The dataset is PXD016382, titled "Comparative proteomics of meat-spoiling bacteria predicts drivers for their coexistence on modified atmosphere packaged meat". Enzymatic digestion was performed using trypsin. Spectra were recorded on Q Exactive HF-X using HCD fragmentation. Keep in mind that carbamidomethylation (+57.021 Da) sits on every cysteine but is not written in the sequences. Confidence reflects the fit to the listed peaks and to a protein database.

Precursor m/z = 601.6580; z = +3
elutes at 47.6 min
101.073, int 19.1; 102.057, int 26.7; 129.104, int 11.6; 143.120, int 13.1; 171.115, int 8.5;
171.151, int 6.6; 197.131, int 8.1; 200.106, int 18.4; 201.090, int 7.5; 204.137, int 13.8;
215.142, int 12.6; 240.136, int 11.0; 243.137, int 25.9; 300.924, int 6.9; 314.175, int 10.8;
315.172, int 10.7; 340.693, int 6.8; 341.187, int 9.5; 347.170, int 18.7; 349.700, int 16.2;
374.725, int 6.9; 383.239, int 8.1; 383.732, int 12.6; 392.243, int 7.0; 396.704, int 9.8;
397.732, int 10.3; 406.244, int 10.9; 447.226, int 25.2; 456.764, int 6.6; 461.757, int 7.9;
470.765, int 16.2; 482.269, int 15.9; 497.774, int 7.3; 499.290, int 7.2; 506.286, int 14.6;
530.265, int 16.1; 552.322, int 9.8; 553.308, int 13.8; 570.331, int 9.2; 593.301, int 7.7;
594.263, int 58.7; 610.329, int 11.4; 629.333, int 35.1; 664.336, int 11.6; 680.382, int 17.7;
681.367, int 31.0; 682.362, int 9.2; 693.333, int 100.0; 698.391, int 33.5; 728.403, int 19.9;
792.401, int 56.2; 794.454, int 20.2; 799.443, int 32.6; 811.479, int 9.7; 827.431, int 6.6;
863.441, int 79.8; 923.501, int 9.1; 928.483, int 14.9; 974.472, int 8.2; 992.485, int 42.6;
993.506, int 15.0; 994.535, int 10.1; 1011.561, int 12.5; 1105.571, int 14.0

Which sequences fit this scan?
  QKEIAQLEAVVM[+15.9949]NEGK 99%

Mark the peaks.
204.137: y2
447.226: y4
594.263: y5
693.333: y6
347.170: y6++
792.401: y7
396.704: y7++
863.441: y8
992.485: y9
1105.571: y10
499.290: b4
570.331: b5
698.391: b6
349.700: b6++
811.479: b7
406.244: b7++
470.765: b8++
1011.561: b9
506.286: b9++
129.104: y1-H2O
315.172: y3-H2O
530.265: y5-CH4SO
629.333: y6-CH4SO
728.403: y7-CH4SO
799.443: y8-CH4SO
928.483: y9-CH4SO
974.472: y9-H2O
240.136: b2-NH3
482.269: b4-NH3
552.322: b5-H2O
553.308: b5-NH3
680.382: b6-H2O
681.367: b6-NH3
340.693: b6-H2O++
341.187: b6-NH3++
794.454: b7-NH3
397.732: b7-NH3++
923.501: b8-NH3
461.757: b8-H2O++
994.535: b9-NH3
497.774: b9-NH3++
101.073: a1
143.120: internal AV-CO
171.115: internal AV
200.106: internal AQ
201.090: internal EA
215.142: internal EI-CO
243.137: internal EI
314.175: internal EIA
102.057: imm E